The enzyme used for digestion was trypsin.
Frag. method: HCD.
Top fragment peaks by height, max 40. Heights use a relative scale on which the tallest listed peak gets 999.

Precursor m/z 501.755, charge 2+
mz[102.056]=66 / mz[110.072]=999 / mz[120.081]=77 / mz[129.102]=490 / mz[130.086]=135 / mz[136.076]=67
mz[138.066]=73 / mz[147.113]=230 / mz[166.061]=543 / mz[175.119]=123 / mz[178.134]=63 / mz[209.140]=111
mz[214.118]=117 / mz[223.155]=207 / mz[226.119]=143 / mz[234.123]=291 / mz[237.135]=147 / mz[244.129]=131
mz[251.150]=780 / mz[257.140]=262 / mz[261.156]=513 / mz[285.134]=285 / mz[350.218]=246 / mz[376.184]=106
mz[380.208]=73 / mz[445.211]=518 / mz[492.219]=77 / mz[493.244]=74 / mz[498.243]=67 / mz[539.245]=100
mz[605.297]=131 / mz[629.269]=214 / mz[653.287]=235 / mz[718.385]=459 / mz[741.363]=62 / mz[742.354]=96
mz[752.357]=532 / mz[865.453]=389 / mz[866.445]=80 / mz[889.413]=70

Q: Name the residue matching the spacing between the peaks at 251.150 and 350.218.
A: The observed gap, 99.068, agrees with the residue mass of valine (V), 99.068.

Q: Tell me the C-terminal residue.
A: Lysine, K.

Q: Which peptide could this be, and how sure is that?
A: IHVNYDNK
Confidence: 0.99
Competing matches: none found

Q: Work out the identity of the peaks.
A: y1 (147.113) | y2 (261.156) | y3 (376.184) | y4 (539.245) | y5 (653.287) | y6 (752.357) | y7 (889.413) | y7 2+ (445.211) | b2 (251.150) | b3 (350.218) | b6 (742.354) | y1-H2O (129.102) | y1-NH3 (130.086) | y2-NH3 (244.129) | a2 (223.155) | parent-NH3 2+ (493.244) | int(HV-CO) (209.140) | int(VN) (214.118) | int(HV) (237.135) | H immonium (110.072) | Y immonium (136.076)

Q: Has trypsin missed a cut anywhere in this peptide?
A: No.

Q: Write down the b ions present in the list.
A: b2, b3 and b6.

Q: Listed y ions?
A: y1, y2, y3, y4, y5, y6 and y7.

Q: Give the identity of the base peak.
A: The ion observed at m/z 110.072 is H immonium. It represents the immonium ion of histidine.